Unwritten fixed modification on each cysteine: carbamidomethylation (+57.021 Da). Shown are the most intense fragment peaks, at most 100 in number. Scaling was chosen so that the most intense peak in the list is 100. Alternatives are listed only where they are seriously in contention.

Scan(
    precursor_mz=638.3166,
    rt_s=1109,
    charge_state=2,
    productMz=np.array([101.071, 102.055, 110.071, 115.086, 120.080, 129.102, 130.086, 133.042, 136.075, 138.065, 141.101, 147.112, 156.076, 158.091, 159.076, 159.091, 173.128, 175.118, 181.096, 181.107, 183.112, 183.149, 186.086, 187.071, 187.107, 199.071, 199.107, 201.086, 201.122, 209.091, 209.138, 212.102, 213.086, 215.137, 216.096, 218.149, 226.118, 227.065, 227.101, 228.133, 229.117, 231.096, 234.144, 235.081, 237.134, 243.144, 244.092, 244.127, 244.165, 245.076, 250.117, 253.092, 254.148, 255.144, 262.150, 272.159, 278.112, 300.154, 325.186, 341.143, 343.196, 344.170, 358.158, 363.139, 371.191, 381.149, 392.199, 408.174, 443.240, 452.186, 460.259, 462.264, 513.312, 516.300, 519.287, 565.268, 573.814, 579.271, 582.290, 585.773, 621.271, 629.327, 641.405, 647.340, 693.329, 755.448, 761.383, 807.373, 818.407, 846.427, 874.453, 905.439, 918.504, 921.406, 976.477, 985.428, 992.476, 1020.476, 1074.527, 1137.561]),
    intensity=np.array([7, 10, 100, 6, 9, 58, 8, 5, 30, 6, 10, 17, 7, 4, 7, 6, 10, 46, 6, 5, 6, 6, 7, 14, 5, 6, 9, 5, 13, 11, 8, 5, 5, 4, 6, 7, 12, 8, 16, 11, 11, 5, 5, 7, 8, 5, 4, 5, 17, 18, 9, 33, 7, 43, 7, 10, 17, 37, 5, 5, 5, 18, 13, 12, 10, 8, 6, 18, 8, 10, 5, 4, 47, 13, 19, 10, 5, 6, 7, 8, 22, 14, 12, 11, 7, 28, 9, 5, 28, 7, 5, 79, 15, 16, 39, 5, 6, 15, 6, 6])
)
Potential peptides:
#1 ADLASGNQGSLSR	0.99
Mods: none; Elemental formula: C50H86N18O21; Monoisotopic mass: 1274.6215 Da; Mass error: -2.2 ppm; Intensity explained: 26%; Bond coverage: 10 of 12; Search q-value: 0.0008; Neutral mass: 1274.619 Da; Stretches of unproven order: A1-D2, S10-L11
Explained peaks: 175.118 = y(1)+, 262.150 = y(2)+, 462.264 = y(4)+, 519.287 = y(5)+, 647.340 = y(6)+, 761.383 = y(7)+, 818.407 = y(8)+, 905.439 = y(9)+, 976.477 = y(10)+, 187.071 = b(2)+, 300.154 = b(3)+, 371.191 = b(4)+, 158.091 = y(1)-NH3+, 159.076 = a(2)+, 272.159 = a(3)+, 343.196 = a(4)+, 216.096 = int ASG, 101.071 = immonium Q

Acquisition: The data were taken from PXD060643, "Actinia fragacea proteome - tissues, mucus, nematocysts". The sample was obtained from Actinia fragacea. Recorded for this sample: extract: SDT buffer protein extract, trypsin digest. The protease here was trypsin. Acquisition instrument: Q Exactive HF.